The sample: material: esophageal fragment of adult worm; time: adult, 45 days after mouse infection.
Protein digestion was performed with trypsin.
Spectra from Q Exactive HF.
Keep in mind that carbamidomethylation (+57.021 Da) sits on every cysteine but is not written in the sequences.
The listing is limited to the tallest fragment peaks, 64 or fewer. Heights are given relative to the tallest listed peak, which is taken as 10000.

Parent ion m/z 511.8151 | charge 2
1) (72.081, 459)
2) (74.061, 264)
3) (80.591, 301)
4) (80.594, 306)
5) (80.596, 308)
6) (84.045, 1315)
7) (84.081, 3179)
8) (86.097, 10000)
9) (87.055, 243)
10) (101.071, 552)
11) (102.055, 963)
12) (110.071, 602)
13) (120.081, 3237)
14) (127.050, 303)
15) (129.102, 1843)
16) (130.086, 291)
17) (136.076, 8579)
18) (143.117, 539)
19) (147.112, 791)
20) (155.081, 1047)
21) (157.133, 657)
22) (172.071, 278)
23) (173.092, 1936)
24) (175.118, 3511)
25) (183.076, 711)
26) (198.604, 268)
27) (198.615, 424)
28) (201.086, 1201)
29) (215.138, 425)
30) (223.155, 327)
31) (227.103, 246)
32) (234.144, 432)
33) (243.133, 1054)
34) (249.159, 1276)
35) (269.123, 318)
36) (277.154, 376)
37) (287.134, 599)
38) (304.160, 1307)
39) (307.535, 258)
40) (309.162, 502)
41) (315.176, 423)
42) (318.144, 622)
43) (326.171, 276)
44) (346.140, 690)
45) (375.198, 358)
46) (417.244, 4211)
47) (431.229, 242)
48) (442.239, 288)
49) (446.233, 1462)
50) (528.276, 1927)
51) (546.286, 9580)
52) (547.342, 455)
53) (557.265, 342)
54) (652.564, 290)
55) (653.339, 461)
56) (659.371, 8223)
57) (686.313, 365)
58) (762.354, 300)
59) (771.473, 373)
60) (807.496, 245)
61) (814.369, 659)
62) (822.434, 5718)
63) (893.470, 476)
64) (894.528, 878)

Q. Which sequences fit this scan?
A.
* KSFILSISK - high

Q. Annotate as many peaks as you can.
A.
147.112 y1
234.144 y2
547.342 y5
807.496 y7
894.528 y8
129.102 y1-H2O
130.086 y1-NH3
659.371 b6-NH3
771.473 b7-H2O
84.081 imm K-NH3
86.097 imm L/I
120.081 imm F
Looks chimeric with: EAYLEIER/2 at m/z 511.76, with y1 175.118, b2 201.086, y2 304.160, y3 417.244, y4 546.286, y6 822.434, y7 893.470